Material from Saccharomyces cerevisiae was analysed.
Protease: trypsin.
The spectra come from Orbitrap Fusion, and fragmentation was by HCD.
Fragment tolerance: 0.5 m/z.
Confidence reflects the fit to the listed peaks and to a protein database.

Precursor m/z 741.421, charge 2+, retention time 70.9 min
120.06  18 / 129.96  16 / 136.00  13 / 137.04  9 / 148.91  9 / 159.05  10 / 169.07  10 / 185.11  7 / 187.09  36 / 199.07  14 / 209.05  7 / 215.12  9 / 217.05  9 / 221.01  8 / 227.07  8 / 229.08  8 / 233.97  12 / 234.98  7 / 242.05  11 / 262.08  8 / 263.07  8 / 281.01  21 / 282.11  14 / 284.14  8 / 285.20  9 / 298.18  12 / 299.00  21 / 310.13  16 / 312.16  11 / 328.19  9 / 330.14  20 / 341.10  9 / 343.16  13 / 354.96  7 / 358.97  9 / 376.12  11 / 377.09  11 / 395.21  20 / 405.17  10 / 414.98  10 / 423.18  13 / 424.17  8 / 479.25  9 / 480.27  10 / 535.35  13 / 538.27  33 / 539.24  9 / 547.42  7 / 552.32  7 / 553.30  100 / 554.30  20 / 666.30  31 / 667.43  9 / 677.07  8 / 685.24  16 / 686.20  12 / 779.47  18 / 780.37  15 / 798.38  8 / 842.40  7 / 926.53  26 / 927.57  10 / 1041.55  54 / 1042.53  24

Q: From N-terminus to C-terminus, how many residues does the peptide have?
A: It has 13 residues.

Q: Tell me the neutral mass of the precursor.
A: 1480.827 Da; that is (m/z − 1.00728) times 2.

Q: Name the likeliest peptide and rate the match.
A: EPTIDFLLPLTSK(+8.01) (confidence 0.99)

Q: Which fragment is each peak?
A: 120.06 immonium F, 199.07 a2, 209.05 b2-H2O, 227.07 b2, 242.05 y2, 310.13 b3-H2O, 328.19 b3, 343.16 y3, 423.18 b4-H2O, 538.27 b5-H2O, 539.24 b5-H2O 13C, 553.30 y5, 554.30 y5 13C, 666.30 y6, 667.43 y6 13C, 677.07 y12²⁺, 685.24 b6-H2O, 779.47 y7, 798.38 b7-H2O, 926.53 y8, 927.57 y8 13C, 1041.55 y9, 1042.53 y9 13C

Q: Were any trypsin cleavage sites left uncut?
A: Missed cleavages: none.